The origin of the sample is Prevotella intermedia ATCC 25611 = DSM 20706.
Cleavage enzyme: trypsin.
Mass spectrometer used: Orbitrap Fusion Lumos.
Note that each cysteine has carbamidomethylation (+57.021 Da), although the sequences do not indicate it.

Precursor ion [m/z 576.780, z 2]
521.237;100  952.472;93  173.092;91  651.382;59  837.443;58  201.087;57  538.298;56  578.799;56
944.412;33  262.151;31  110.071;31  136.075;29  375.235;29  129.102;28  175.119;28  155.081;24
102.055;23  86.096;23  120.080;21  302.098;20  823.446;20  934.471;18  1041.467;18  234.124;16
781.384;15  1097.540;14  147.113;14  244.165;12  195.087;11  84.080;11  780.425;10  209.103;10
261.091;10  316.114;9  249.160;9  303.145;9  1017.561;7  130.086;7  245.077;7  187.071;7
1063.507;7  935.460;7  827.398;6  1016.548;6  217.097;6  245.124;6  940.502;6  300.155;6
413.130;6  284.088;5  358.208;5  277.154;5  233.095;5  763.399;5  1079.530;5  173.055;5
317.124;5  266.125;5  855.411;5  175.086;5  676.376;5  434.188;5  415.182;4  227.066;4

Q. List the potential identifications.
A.
1. AEDGELYISR (confidence 0.99)

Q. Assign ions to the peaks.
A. 86.096 = imm L/I | 102.055 = imm E | 136.075 = imm Y | 173.055 = int DG | 173.092 = a2+ | 175.119 = y1+ | 187.071 = int GE | 201.087 = b2+ | 227.066 = int ED-H2O | 245.077 = int ED | 245.124 = y2-NH3+ | 249.160 = int LY-CO | 262.151 = y2+ | 277.154 = int LY | 284.088 = int EDG-H2O | 300.155 = int GEL | 302.098 = int EDG | 316.114 = b3+ | 358.208 = y3-NH3+ | 375.235 = y3+ | 415.182 = int DGEL | 538.298 = y4+ | 651.382 = y5+ | 763.399 = y6-NH3+ | 780.425 = y6+ | 837.443 = y7+ | 934.471 = y8-H2O+ | 952.472 = y8+ | 1063.507 = y9-H2O+